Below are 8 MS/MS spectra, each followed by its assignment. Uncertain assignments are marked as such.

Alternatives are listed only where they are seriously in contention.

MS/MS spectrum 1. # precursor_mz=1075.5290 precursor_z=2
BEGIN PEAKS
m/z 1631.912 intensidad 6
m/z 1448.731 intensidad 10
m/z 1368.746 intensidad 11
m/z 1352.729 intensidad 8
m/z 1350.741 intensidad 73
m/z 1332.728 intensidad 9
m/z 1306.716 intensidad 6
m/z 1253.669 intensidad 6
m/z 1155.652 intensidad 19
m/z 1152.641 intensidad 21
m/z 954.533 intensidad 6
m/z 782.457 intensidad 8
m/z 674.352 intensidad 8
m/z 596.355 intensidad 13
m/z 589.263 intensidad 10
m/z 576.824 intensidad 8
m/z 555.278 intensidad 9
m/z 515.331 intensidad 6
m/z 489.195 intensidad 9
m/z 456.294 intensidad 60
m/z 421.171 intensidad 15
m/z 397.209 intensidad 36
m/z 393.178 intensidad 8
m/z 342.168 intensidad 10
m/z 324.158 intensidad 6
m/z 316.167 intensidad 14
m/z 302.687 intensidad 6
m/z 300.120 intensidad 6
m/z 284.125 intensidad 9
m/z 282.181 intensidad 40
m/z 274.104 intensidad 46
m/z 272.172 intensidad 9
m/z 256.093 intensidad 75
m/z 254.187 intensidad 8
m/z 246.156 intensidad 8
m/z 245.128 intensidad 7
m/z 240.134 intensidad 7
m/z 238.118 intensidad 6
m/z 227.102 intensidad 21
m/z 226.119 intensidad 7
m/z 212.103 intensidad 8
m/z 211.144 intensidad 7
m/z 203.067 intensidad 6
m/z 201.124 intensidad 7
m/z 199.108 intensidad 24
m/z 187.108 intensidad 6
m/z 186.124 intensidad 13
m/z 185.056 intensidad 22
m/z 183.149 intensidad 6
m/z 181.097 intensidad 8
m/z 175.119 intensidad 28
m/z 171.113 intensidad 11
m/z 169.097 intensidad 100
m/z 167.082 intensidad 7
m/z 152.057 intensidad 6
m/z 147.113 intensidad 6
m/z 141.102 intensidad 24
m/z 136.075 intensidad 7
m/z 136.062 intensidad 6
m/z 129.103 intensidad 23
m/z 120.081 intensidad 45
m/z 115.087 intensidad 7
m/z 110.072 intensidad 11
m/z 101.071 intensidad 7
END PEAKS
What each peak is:
120.081	imm F
141.102	int(PA-CO)
169.097	int(PA)
171.113	int(VA)
175.119	y1
181.097	int(PT-H2O)
183.149	int(LP-CO)
185.056	b2-H2O
187.108	int(SV)
199.108	int(PT)
203.067	b2
211.144	int(LP)
245.128	int(FP)
246.156	y2
256.093	b3-H2O
274.104	b3
282.181	int(PAL)
316.167	int(AFP)
393.178	a4
397.209	int(PTPT)
421.171	b4
456.294	y4
576.824	y12-H3PO4 2+
589.263	b6
596.355	y6-H3PO4
782.457	y8-H3PO4
954.533	y10-H3PO4
1152.641	y12-H3PO4
1350.741	y14-H3PO4
1448.731	y14
1631.912	y17-H3PO4
Putative IDs:
1) DSAFPALPTPTTASVAS[+79.9663]PLAR (firm, 98%)
Modified residues: phosphorylation on S17
Calculated monoisotopic mass: 2149.0457 Da
Share of listed intensity explained: 72%
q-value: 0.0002
Measured neutral mass: 2149.043 Da
Residues whose order the peaks leave open: D1-S2, P5-A6, P8-S17, P18-L19

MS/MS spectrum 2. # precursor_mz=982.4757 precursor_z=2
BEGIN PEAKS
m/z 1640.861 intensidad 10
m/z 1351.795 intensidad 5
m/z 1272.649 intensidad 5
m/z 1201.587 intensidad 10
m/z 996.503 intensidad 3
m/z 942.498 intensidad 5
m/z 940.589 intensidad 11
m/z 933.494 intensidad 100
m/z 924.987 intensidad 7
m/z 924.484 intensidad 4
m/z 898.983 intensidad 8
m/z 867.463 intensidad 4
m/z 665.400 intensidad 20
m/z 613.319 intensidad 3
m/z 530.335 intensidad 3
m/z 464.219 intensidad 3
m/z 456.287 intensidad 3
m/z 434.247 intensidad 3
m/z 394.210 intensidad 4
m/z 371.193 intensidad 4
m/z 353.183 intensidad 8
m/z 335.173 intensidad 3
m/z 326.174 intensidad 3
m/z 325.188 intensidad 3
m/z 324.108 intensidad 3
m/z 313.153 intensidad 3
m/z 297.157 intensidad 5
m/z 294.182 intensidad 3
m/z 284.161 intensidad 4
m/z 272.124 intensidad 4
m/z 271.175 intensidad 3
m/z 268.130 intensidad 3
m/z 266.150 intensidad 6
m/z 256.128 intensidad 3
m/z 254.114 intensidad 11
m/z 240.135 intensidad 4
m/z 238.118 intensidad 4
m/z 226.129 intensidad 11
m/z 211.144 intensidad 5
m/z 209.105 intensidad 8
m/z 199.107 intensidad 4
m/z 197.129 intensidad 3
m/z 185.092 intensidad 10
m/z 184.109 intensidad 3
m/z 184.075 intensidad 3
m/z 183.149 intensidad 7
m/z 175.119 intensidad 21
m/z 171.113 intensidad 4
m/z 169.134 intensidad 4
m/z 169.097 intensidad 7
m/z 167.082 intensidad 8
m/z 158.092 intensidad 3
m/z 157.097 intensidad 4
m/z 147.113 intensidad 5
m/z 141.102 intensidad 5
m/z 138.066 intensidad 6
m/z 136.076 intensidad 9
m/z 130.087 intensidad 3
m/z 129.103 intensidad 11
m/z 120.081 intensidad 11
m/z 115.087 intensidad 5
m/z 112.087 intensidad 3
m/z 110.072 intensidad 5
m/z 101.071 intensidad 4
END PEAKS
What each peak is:
112.087	imm R-NH3
136.076	imm Y
141.102	int(PA-CO)
158.092	y1-NH3
169.097	int(PA)
175.119	y1
226.129	b2-H3PO4
238.118	int(PAS-H2O)
256.128	int(PAS)
271.175	y2-NH3
324.108	b2
665.400	y5
867.463	y7
898.983	y15 2+
933.494	p-H3PO4 2+
996.503	y8
1201.587	b11-H3PO4
1272.649	y10
1640.861	y14
Putative IDs:
1) S[+79.9663]RPASIYLESDLTYLR (good, 90%)
Modified residues: phosphorylation on S1
Calculated monoisotopic mass: 1962.9452 Da
Share of listed intensity explained: 51%
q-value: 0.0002
Measured neutral mass: 1962.937 Da
Residues whose order the peaks leave open: P3-I6, Y7-L8, S10-D11, L12-L15

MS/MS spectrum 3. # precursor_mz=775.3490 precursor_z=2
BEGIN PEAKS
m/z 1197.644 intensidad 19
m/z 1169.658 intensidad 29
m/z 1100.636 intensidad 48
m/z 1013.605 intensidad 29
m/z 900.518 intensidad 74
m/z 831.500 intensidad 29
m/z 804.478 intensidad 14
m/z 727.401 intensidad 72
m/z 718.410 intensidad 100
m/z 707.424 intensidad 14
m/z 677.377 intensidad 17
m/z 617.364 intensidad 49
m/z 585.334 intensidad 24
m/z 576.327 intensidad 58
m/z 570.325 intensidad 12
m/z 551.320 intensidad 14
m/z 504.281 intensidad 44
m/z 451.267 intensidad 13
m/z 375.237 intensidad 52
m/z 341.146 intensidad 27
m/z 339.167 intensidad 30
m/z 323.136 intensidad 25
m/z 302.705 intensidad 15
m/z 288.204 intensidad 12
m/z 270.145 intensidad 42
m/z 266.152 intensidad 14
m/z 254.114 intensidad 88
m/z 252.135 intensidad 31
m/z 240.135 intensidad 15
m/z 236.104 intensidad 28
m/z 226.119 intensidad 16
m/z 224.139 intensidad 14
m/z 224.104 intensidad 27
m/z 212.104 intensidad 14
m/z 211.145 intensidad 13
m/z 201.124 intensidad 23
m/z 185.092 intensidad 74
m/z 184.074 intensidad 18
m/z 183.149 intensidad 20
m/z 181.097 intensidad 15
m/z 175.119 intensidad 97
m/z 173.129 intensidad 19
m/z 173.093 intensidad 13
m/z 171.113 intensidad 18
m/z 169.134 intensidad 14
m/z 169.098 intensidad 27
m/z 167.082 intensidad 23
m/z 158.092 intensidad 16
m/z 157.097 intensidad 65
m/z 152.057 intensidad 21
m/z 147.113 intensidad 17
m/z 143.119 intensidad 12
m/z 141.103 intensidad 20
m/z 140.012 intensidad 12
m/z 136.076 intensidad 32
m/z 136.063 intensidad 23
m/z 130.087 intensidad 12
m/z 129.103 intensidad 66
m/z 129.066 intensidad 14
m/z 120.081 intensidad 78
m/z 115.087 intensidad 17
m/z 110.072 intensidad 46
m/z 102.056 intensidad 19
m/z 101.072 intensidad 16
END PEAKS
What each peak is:
102.056	imm E
140.012	a1
158.092	y1-NH3
167.082	b2-H3PO4
175.119	y1
254.114	b3-H3PO4
288.204	y2
341.146	b4-H3PO4
375.237	y3
504.281	y4
617.364	y5
718.410	y6
831.500	y7
900.518	y8-H3PO4
1013.605	y9-H3PO4
1100.636	y10-H3PO4
Putative IDs:
1) S[+79.9663]PSSLS[+79.9663]LTLESLR (tentative, 50%)
2) SPS[+79.9663]SLS[+79.9663]LTLESLR (tentative, 45%)
Same sequence; the site is what is uncertain.
Measured neutral mass: 1548.683 Da

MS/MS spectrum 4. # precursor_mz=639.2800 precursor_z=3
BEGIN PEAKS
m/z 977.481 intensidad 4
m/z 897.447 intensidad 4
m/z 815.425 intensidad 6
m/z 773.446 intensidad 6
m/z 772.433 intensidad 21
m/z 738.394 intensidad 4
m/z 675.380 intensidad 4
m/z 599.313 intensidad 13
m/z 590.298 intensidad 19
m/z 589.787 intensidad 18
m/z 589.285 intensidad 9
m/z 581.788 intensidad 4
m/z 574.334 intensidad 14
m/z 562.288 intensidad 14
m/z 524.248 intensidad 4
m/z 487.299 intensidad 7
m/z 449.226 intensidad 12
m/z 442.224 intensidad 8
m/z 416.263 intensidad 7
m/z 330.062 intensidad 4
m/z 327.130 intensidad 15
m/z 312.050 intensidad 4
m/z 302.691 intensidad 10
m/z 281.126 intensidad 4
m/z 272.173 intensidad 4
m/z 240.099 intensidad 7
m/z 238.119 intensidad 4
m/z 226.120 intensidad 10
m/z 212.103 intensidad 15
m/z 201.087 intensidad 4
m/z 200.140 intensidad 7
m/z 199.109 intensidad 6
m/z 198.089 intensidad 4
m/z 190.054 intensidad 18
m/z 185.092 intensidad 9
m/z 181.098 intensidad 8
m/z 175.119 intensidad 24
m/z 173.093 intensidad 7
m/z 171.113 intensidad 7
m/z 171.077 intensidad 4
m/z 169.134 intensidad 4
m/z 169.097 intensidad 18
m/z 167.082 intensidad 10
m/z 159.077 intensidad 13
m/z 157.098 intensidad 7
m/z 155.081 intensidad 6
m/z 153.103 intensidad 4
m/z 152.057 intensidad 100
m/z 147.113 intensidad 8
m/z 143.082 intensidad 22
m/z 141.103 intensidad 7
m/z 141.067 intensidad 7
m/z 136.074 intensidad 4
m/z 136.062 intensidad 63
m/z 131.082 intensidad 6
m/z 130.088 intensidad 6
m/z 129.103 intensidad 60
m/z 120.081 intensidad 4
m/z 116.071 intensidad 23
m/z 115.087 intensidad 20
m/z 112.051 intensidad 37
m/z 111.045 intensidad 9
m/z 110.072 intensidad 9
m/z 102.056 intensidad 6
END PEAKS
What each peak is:
102.056	imm E
115.087	a2
129.103	y1-H2O
130.088	y1-NH3
143.082	b2
147.113	y1
562.288	y6
589.285	y12 2+
977.481	y10
Putative IDs:
1) AAAS[+79.9663]ASAEAEATDKPSGSSK (tentative, 50%)
2) AAASAS[+79.9663]AEAEATDKPSGSSK (speculative, 35%)
3) something unlisted (speculative, 15%)
Same sequence; the site is what is uncertain.
Measured neutral mass: 1914.818 Da

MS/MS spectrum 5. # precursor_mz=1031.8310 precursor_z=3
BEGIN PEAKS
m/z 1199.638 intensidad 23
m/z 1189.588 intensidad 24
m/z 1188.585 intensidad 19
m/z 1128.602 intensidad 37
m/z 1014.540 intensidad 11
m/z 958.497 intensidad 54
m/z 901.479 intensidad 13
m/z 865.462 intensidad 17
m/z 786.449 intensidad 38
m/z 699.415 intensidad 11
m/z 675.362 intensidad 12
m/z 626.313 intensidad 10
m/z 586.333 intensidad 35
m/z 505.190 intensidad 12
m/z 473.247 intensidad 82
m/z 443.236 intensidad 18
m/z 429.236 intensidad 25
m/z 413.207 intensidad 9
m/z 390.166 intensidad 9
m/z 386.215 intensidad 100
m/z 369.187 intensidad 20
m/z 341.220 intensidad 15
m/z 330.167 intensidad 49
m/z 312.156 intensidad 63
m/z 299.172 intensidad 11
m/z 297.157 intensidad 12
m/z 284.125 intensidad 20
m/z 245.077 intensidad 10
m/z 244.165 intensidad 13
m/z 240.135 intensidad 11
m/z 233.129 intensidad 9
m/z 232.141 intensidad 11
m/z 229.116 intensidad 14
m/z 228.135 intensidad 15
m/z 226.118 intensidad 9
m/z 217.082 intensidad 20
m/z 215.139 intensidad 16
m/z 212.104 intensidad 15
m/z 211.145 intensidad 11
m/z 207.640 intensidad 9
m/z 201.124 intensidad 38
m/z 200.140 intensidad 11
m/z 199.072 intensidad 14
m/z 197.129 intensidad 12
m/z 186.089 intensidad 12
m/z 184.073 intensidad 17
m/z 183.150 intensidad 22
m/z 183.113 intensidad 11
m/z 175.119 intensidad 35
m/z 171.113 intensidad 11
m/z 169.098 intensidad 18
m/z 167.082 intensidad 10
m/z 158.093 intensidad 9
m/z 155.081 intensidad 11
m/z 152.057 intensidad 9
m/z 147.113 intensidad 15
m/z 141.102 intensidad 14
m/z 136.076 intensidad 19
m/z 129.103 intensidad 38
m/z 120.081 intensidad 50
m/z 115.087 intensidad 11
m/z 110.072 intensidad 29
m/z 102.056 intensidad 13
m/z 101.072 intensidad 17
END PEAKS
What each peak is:
102.056	imm E
136.076	imm Y
155.081	int(PG)
158.093	y1-NH3
171.113	int(GL)
175.119	y1
183.113	int(VT-H2O)
183.150	int(PI-CO)
186.089	int(AN)
197.129	int(TL-H2O)
199.072	b2-H2O
200.140	int(NL-CO)
201.124	int(VT)
211.145	int(PI)
212.104	int(NP)
215.139	int(TL)
217.082	b2
228.135	int(NL)
232.141	y2
245.077	int(ED)
299.172	int(IAN)
312.156	b3-H2O
330.167	b3
369.187	y4-NH3
386.215	y4
390.166	int(PYE)
429.236	b4
473.247	y5
505.190	int(PYED)
586.333	y6
626.313	b6-H2O
699.415	y7
786.449	y8
901.479	y9
958.497	y10
1128.602	y12
1199.638	y13
Putative IDs:
1) DTLVTNPYEDAS[+79.9663]PIANLAGLGDSLLSPGGR (fair, 70%)
2) DTLVT[+79.9663]NPYEDASPIANLAGLGDSLLSPGGR (speculative, 10%)
3) DTLVTNPY[+79.9663]EDASPIANLAGLGDSLLSPGGR (speculative, 5%)
Same sequence; the site is what is uncertain.
Measured neutral mass: 3092.471 Da

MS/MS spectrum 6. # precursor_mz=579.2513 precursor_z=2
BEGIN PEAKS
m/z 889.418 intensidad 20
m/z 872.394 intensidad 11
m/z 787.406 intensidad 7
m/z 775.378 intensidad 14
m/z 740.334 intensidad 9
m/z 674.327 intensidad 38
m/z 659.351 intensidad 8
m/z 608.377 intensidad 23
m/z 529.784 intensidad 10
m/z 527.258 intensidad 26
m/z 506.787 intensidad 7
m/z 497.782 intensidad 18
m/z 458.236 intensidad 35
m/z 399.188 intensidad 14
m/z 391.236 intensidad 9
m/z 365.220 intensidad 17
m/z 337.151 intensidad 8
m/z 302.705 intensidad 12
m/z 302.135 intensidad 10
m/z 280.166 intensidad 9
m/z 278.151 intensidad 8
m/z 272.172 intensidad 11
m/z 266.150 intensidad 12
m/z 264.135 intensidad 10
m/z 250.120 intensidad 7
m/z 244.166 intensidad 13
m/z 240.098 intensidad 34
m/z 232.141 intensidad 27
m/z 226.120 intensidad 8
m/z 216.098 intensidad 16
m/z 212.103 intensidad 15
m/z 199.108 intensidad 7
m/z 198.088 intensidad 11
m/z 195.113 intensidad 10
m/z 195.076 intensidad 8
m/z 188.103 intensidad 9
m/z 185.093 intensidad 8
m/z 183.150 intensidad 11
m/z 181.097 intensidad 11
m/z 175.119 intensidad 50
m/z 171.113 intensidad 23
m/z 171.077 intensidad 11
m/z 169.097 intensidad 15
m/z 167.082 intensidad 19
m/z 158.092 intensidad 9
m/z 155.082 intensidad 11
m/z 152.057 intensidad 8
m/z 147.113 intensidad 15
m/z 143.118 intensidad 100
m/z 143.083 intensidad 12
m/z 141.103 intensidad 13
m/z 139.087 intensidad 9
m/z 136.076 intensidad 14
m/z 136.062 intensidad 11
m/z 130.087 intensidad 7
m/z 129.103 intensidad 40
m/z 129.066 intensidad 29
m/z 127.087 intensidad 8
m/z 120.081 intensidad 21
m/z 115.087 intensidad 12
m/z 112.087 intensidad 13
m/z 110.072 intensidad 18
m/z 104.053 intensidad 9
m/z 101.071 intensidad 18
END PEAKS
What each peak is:
112.087	imm R-NH3
120.081	imm F
143.118	a2
158.092	y1-NH3
171.113	b2
175.119	y1
232.141	y2
264.135	y5-H3PO4 2+
458.236	y4
527.258	y5-H3PO4
674.327	y6-H3PO4
775.378	y7-H3PO4
889.418	y8-H3PO4
Putative IDs:
1) GINTFS[+79.9663]PEGR (firm, 99%)
Modified residues: phosphorylation on S6
Calculated monoisotopic mass: 1156.4914 Da
Share of listed intensity explained: 37%
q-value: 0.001
Measured neutral mass: 1156.488 Da
Residues whose order the peaks leave open: G1-I2, N3-S6, P7-E8

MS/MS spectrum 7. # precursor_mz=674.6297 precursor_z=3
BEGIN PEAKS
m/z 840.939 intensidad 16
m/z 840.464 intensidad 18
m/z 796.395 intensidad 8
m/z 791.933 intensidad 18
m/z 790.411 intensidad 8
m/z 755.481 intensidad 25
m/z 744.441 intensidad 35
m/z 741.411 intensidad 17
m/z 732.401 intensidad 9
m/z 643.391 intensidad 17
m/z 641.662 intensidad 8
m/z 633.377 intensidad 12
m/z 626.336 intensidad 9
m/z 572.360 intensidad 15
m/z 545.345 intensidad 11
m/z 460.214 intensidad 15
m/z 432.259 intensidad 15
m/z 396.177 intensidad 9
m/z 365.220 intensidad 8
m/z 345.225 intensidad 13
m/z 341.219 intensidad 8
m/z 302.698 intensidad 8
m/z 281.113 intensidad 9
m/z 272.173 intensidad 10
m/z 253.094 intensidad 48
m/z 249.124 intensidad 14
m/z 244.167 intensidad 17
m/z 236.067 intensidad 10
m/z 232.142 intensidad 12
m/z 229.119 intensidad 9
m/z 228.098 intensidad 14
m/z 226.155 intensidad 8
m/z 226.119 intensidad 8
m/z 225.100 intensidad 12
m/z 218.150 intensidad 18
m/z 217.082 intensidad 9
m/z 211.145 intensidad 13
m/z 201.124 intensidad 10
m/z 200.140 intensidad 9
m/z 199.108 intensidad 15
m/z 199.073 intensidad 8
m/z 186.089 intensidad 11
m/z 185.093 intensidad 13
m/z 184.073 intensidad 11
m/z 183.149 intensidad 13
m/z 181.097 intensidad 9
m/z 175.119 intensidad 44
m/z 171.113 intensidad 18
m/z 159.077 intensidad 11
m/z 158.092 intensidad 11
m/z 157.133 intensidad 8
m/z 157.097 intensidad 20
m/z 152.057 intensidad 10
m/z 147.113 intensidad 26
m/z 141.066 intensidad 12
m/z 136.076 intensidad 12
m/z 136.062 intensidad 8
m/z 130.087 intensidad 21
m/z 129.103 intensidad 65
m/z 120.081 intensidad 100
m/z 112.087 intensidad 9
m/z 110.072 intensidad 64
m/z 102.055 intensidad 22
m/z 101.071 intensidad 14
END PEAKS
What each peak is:
101.071	imm Q
102.055	imm E
110.072	imm H
120.081	imm F
129.103	y1-H2O
130.087	y1-NH3
147.113	y1
200.140	y2-H2O
201.124	y2-NH3
218.150	y2
225.100	a2
253.094	b2
365.220	y3
396.177	b7 2+
Putative IDs:
1) DHSNSIHES[+79.9663]SQGVQAFAK (tentative, 45%)
2) DHSNSIHESS[+79.9663]QGVQAFAK (speculative, 35%)
3) something unlisted (speculative, 20%)
Same sequence; the site is what is uncertain.
Measured neutral mass: 2020.867 Da

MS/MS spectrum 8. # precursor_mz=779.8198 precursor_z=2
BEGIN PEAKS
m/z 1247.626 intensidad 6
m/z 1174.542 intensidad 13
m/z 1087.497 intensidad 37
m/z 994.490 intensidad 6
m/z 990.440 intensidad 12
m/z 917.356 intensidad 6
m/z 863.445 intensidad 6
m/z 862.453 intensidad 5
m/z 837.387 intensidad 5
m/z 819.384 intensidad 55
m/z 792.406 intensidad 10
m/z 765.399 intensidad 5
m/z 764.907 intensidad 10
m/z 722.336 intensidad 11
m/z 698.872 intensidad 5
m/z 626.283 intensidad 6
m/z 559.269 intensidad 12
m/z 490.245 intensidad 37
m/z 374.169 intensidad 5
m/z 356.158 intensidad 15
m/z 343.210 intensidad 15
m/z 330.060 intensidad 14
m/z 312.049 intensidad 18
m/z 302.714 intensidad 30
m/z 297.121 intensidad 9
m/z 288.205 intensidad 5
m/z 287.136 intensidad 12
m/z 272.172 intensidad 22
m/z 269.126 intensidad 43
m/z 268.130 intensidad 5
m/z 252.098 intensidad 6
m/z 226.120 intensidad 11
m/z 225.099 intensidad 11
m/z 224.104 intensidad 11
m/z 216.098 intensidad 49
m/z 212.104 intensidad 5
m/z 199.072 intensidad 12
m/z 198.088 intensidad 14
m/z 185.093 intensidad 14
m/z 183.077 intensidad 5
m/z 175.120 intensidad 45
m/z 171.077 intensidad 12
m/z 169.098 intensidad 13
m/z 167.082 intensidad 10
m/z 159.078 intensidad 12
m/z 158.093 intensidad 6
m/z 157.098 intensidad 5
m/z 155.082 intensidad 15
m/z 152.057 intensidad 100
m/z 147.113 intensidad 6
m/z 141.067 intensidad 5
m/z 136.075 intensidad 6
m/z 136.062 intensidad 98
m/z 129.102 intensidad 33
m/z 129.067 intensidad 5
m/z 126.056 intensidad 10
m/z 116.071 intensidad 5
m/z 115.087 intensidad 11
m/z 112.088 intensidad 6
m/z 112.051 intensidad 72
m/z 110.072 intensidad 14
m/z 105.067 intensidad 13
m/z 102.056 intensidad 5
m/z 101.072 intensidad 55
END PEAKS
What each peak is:
101.072	imm Q
112.088	imm R-NH3
136.075	imm Y
141.067	b2-H2O
158.093	y1-NH3
159.078	b2
175.120	y1
269.126	b3-H2O
287.136	b3
356.158	b4-H2O
374.169	b4
490.245	y4
559.269	y5-H3PO4
722.336	y6-H3PO4
819.384	y7-H3PO4
917.356	y7
990.440	y9-H3PO4
1087.497	y10-H3PO4
1174.542	y11-H3PO4
Putative IDs:
1) ASQSPGNPYS[+79.9663]PSMR (firm, 99%)
Modified residues: phosphorylation on S10
Calculated monoisotopic mass: 1557.6283 Da
Share of listed intensity explained: 35%
Measured neutral mass: 1557.625 Da
Residues whose order the peaks leave open: A1-S2, P5-N7, P8-S10, P11-M13

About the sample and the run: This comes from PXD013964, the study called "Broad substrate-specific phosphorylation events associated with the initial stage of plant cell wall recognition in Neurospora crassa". Organism: Neurospora crassa. The protein sample was treated with trypsin for digestion. The instrument was Q Exactive.